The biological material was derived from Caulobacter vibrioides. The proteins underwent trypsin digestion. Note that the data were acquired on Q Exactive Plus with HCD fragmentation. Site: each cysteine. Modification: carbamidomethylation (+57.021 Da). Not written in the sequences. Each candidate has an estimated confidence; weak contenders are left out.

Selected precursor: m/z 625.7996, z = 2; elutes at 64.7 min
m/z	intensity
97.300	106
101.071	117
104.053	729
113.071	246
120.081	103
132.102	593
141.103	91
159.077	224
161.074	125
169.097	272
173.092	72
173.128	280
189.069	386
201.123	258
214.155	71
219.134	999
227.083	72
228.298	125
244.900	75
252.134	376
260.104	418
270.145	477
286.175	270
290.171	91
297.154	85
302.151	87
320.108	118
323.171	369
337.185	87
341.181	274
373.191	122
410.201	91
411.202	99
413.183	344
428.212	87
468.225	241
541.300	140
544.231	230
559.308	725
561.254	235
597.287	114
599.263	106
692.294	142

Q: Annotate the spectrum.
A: y2 (219.13), imm M (104.05), y6 (559.31), y1 (132.10), internal PAT (270.15), internal MQ (260.10), b2 (189.07), internal PAT-H2O (252.13), internal PATA (341.18), internal PA (169.10), y2-H2O (201.12), b5 (561.25), b5-NH3 (544.23), internal AS (159.08), b6 (692.29), y6-H2O (541.30), a2 (161.07), internal MQL (373.19), b3 (320.11), imm Q (101.07), internal PA-CO (141.10), y3 (290.17), internal PATAS (428.21), internal AT (173.09)

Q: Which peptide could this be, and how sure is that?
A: GMMQLMPATASL
Reliability: 99%